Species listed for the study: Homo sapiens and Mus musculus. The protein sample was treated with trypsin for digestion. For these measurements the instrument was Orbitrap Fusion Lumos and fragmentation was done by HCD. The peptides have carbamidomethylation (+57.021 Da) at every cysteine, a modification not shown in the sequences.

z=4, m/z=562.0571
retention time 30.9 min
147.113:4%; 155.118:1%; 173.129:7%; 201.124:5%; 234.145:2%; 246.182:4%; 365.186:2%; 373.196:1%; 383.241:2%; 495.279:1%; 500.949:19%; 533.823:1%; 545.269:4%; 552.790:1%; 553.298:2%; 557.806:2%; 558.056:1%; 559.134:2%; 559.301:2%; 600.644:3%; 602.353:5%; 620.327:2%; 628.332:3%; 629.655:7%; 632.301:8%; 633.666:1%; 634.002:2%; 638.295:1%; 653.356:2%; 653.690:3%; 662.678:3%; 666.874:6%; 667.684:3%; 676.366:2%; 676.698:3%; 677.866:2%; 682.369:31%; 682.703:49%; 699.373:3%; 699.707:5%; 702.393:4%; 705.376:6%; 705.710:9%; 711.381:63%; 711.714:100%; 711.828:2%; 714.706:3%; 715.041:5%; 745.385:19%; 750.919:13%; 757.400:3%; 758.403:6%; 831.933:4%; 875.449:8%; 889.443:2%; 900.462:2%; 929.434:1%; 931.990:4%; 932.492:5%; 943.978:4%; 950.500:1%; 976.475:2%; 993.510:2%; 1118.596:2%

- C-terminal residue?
  Lysine, i.e. K.

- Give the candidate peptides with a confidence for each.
  1) LSSVRSDPAEHLRTAIEHVK - 99%

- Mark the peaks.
  147.11: y1
173.13: a2
201.12: b2
246.18: y2
373.20: b7^2+
383.24: y3
500.95: y13^3+
533.82: y9^2+
557.81: p-17^4+
558.06: p-17^4+ isotope
602.35: y10^2+
653.36: y17^3+
653.69: y17^3+ isotope
666.87: y11^2+
682.37: y18^3+
682.70: y18^3+ isotope
702.39: y12^2+
711.38: y19^3+
711.71: y19^3+ isotope
745.39: b7
750.92: y13^2+
931.99: b17^2+
932.49: b17^2+ isotope

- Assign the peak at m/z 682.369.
  The m/z 682.369 peak is y18^3+, meaning the last 18 residues (SVRSDPAEHLRTAIEHVK), charge 3+.

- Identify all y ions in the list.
  y1, y2, y3, y9, y10, y11, y12, y13, y17, y18 and y19.

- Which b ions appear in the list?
  b2, b7 and b17.

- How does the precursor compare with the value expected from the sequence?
  The m/z should be 562.0566 in theory, so the error is +0.8 ppm.